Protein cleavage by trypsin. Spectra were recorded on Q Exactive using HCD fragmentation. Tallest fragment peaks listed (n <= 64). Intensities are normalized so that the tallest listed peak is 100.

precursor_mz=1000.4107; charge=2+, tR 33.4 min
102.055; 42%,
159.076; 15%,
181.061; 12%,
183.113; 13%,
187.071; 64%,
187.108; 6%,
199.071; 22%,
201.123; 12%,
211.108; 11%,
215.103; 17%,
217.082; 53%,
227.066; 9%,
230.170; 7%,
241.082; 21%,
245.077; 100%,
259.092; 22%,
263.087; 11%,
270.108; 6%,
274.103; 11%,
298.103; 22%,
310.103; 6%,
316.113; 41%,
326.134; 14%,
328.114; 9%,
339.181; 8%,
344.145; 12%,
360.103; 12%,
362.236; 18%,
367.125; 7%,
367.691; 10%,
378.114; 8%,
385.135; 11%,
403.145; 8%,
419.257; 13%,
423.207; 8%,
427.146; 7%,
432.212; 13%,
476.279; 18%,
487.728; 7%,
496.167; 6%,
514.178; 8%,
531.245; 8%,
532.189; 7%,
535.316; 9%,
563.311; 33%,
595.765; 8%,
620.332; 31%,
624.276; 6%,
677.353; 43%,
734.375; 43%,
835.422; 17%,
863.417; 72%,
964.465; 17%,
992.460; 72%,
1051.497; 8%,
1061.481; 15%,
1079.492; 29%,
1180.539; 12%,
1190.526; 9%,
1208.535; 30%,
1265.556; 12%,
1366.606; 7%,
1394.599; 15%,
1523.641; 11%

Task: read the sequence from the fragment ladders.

Taking the precursor at m/z 1000.4107 with its charge of 2+, we get a neutral mass of 1998.807 Da.

Stepping through the b ions from the N-terminus, beginning from a proton (1.007):
b1 362.236: +361.229 = G with the terminal +304.21
b2 419.257: +57.021 = G
b3 476.279: +57.022 = G
b4 563.311: +87.032 = S
b5 620.332: +57.021 = G
b6 677.353: +57.021 = G
b7 734.375: +57.022 = G
b8 863.417: +129.042 = E
b9 992.460: +129.043 = E
b10 1079.492: +87.032 = S
b11 1208.535: +129.043 = E
b12 1265.556: +57.021 = G
b13 1394.599: +129.043 = E
b14 1523.641: +129.042 = E
MH+ - H2O - last b ion: 458.16 = an unresolved gap

Putting the steps together: (+304.21)-GGGSGGGEESEGEE(458.16 Da). This is not a full sequence.

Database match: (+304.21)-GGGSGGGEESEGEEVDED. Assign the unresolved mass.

458.16 = VDED (calculated 458.165)
Peptide mass: 1998.810 Da (calculated).

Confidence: 99%
Ion assignments: imm E = 102.055, internal GE-CO = 159.076, internal GE = 187.071, internal VD-CO = 187.108, internal ES-H2O = 199.071, internal VD = 215.103, internal ES = 217.082, internal EE-H2O = 241.082, y2-H2O = 245.077, internal EE = 259.092, y2 = 263.087, internal SEG = 274.103, internal GEE-H2O = 298.103, internal GEE = 316.113, internal EVD-H2O = 326.134, internal EVD = 344.145, y3-H2O = 360.103, b1 = 362.236, y3 = 378.114, internal GEES = 403.145, b2 = 419.257, b3 = 476.279, a4 = 535.316, b4 = 563.311, b5 = 620.332, b6 = 677.353, b7 = 734.375, a8 = 835.422, b8 = 863.417, a9 = 964.465, b9 = 992.460, a10 = 1051.497, b10-H2O = 1061.481, b10 = 1079.492, a11 = 1180.539, b11-H2O = 1190.526, b11 = 1208.535, b12 = 1265.556, a13 = 1366.606, b13 = 1394.599, b14 = 1523.641